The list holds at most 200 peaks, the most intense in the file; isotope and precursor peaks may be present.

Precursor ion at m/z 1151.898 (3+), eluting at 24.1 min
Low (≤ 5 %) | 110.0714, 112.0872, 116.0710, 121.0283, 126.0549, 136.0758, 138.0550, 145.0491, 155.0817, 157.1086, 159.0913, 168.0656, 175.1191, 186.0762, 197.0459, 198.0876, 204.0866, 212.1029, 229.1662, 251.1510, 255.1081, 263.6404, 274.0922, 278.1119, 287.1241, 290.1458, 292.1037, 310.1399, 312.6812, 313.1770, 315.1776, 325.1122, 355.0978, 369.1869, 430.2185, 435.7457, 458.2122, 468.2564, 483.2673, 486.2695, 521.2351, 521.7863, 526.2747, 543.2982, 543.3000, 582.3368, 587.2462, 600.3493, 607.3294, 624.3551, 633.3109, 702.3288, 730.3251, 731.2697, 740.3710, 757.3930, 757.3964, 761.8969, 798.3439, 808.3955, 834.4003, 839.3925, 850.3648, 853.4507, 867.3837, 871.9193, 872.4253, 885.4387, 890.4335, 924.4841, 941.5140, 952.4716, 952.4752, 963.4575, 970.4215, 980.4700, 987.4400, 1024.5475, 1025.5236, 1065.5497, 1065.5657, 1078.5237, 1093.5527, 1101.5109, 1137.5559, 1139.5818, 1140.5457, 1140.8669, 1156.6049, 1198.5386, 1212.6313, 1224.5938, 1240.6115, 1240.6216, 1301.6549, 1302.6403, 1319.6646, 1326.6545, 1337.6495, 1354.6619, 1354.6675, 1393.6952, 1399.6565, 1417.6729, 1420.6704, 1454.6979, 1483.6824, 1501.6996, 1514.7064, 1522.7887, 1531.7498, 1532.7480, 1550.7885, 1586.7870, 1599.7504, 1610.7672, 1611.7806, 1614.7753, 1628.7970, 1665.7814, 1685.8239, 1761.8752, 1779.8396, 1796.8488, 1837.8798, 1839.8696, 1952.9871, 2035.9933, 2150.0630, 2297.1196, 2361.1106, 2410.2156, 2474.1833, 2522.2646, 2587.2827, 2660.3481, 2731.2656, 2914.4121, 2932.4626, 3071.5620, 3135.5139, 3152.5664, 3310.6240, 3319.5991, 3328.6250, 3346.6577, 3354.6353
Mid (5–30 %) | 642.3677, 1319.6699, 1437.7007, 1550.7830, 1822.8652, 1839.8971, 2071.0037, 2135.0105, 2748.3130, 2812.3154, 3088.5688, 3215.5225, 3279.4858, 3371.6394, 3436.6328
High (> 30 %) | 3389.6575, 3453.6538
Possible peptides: {"WDRGTNHLLFNM[+15.9949]LPGGPPDYNTALDVPRDR": "highly likely"}
Molecular formula: C152H229N45O46S | Monoisotopic mass: 3452.6684 Da | Bonds covered: 24 of 29 | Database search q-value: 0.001 | Neutral mass: 3452.672 Da
What each peak is: 110.0714 imm(H), 112.0872 imm(R-NH3), 136.0758 imm(Y), 157.1086 y1-H2O, 159.0913 imm(W), 175.1191 y1, 212.1029 int. PGG, 263.6404 y4-NH3^2, 290.1458 y2, 310.1399 int. PPD, 312.6812 y5-H2O^2, 313.1770 y5-NH3^2, 315.1776 int. RGT, 369.1869 int. PRD, 430.2185 a3, 435.7457 y7^2, 458.2122 b3, 468.2564 int. DVPR, 521.2351 int. PGGPPD, 521.7863 y9^2, 526.2747 y4-NH3, 543.3000 y4, 587.2462 int. PPDYN, 624.3551 y5-H2O, 642.3677 y5, 702.3288 a6, 730.3251 b6, 740.3710 y6-NH3, 757.3930 y6, 839.3925 a7, 850.3648 b7-NH3, 853.4507 y7-NH3, 867.3837 b7, 871.9193 y16^2, 924.4841 y8-NH3, 941.5140 y8, 952.4752 a8, 980.4700 b8, 1024.5475 y9-H2O, 1093.5527 b9, 1139.5818 y10-NH3, 1140.5457 b20-H2O^2, 1156.6049 y10, 1212.6313 a10, 1240.6115 b10, 1301.6549 y11-H2O, 1302.6403 y11-NH3, 1319.6699 y11, 1354.6675 b11, 1417.6729 y12-NH3, 1437.7007 b12-CH4SO, 1483.6824 b12-H2O, 1501.6996 b12, 1531.7498 y13, 1550.7830 b13-CH4SO, 1586.7870 a13, 1611.7806 y14-NH3, 1614.7753 b13, 1628.7970 y14, 1685.8239 y15, 1761.8752 b16-CH4SO, 1822.8652 y17-NH3, 1839.8971 y17, 1952.9871 y18, 2071.0037 b19-CH4SO, 2135.0105 b19, 2150.0630 y20-CH4SO, 2297.1196 y21-CH4SO, 2361.1106 y21, 2410.2156 y22-CH4SO, 2587.2827 y23, 2660.3481 y24-CH4SO, 2748.3130 b25-CH4SO, 2812.3154 b25, 2932.4626 y27-CH4SO, 3088.5688 y28-CH4SO, 3135.5139 y28-NH3, 3152.5664 y28, 3453.6538 precursor

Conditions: The analysed material came from Homo sapiens. The sample: strain: FreeStyle 293-F; material: purified recombinant protein complex (EXT1-EXT2); genotype: co-expression of N-terminally truncated EXT1 and EXT2 (His-tagged, secreted); extract: in-gel trypsin digest. The protein sample was treated with trypsin for digestion. The peptides were measured on Q Exactive.